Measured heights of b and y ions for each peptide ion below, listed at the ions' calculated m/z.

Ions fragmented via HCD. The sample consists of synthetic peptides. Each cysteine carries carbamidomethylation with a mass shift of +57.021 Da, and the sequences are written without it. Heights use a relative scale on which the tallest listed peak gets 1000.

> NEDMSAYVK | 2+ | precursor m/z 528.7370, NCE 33
```text
[147.113,420] <y1>
[244.093,500] <b2>
[246.181,380] <y2>
[349.681,30] <y6^2>
[359.120,200] <b3>
[409.245,330] <y3>
[480.282,340] <y4>
[567.314,680] <y5>
[698.354,550] <y6>
[813.381,1000] <y7>
[942.424,130] <y8>
```

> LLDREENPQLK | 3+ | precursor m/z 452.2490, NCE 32
```text
[147.113,220] <y1>
[227.175,70] <b2>
[243.158,70] <y4^2>
[260.197,220] <y2>
[364.701,10] <y6^2>
[388.255,30] <y3>
[485.308,280] <y4>
[507.272,190] <y8^2>
[548.275,40] <b9^2>
[564.786,820] <y9^2>
[599.351,70] <y5>
[621.328,1000] <y10^2>
[627.346,20] <b5>
[728.394,40] <y6>
[756.389,70] <b6>
[857.436,20] <y7>
[870.432,100] <b7>
[1095.543,60] <b9>
```

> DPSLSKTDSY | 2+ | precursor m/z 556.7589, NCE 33
```text
[182.081,1000] <y1>
[213.087,410] <b2>
[269.113,420] <y2>
[300.119,490] <b3>
[413.203,70] <b4>
[499.245,360] <y9^2>
[500.235,50] <b5>
[613.283,260] <y5>
[628.330,60] <b6>
[700.315,970] <y6>
[729.378,100] <b7>
[813.399,360] <y7>
[844.405,140] <b8>
[900.431,620] <y8>
[931.437,140] <b9>
```

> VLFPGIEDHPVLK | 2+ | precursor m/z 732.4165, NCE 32
```text
[147.113,90] <y1>
[213.160,620] <b2>
[260.197,120] <y2>
[359.265,20] <y3>
[360.228,40] <b3>
[456.318,220] <y4>
[475.769,30] <y8^2>
[504.280,60] <y9^2>
[552.806,1000] <y10^2>
[593.377,210] <y5>
[626.340,320] <y11^2>
[708.404,80] <y6>
[837.446,150] <y7>
[950.531,50] <y8>
[1007.552,210] <y9>
[1104.605,630] <y10>
[1251.673,90] <y11>
```

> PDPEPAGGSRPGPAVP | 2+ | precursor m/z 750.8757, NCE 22
```text
[116.071,20] <y1>
[213.087,80] <b2>
[310.140,10] <b3>
[439.182,300] <b4>
[531.788,140] <y12^2>
[537.303,30] <y6>
[607.272,30] <b6>
[643.810,40] <b14^2>
[644.836,1000] <y14^2>
[664.294,10] <b7>
[693.344,740] <b15^2>
[702.349,80] <y15^2>
[837.458,10] <y9>
[894.479,40] <y10>
[964.448,30] <b10>
[965.516,10] <y11>
[1062.569,320] <y12>
[1191.612,10] <y13>
[1288.664,30] <y14>
```

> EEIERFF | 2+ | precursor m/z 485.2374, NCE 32
```text
[166.086,130] <y1>
[259.092,120] <b2>
[313.155,60] <y2>
[356.195,50] <y5^2>
[372.177,20] <b3>
[469.256,400] <y3>
[598.298,1000] <y4>
[657.320,50] <b5>
[711.382,720] <y5>
[804.389,20] <b6>
[840.425,80] <y6>
```

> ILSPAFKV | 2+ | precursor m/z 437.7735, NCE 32
```text
[118.086,240] <y1>
[227.175,880] <b2>
[246.181,670] <y2>
[281.173,440] <y5^2>
[314.207,140] <b3>
[324.689,80] <y6^2>
[393.250,490] <y3>
[464.287,240] <y4>
[561.340,730] <y5>
[648.372,1000] <y6>
[761.456,260] <y7>
```

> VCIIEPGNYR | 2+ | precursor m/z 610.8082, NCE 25
```text
[175.119,10] <y1>
[260.106,950] <b2>
[338.182,20] <y2>
[373.190,540] <b3>
[481.259,20] <y8^2>
[486.274,130] <b4>
[509.247,30] <y4>
[561.274,150] <y9^2>
[606.299,1000] <y5>
[615.317,110] <b5>
[735.342,550] <y6>
[848.426,790] <y7>
[961.510,730] <y8>
[1121.541,20] <y9>
```

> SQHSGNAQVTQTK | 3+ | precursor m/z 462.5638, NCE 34
```text
[147.113,220] <y1>
[216.098,70] <b2>
[248.160,540] <y2>
[306.130,70] <b6^2>
[341.649,290] <b7^2>
[353.157,210] <b3>
[376.219,150] <y3>
[440.189,70] <b4>
[477.267,1000] <y4>
[497.210,120] <b5>
[576.335,900] <y5>
[611.253,420] <b6>
[682.290,350] <b7>
[704.394,130] <y6>
[775.431,20] <y7>
[810.349,130] <b8>
```

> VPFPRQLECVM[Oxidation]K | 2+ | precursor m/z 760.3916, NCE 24
```text
[147.113,210] <y1>
[197.128,90] <b2>
[294.148,490] <y2>
[344.197,70] <b3>
[393.217,60] <y3>
[553.247,370] <y4>
[564.287,80] <b9^2>
[588.797,210] <y9^2>
[613.821,240] <b10^2>
[662.331,300] <y10^2>
[687.339,550] <b11^2>
[710.857,1000] <y11^2>
[838.493,80] <b7>
[967.536,480] <b8>
[1127.567,190] <b9>
[1176.586,200] <y9>
[1226.635,570] <b10>
```

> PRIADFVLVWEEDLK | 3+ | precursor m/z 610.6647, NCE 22
```text
[147.113,30] <y1>
[260.197,40] <y2>
[350.692,50] <b6^2>
[375.224,40] <y3>
[400.227,240] <b7^2>
[410.198,170] <y6^2>
[456.769,510] <b8^2>
[459.732,190] <y7^2>
[504.266,80] <y4>
[506.303,240] <b9^2>
[516.274,150] <y8^2>
[553.309,30] <b5>
[599.343,80] <b10^2>
[633.309,240] <y5>
[663.864,40] <b11^2>
[700.378,230] <b6>
[728.385,20] <b12^2>
[785.899,50] <b13^2>
[799.446,550] <b7>
[819.388,1000] <y6>
[912.530,490] <b8>
[918.457,440] <y7>
[1011.599,200] <b9>
[1031.541,220] <y8>
```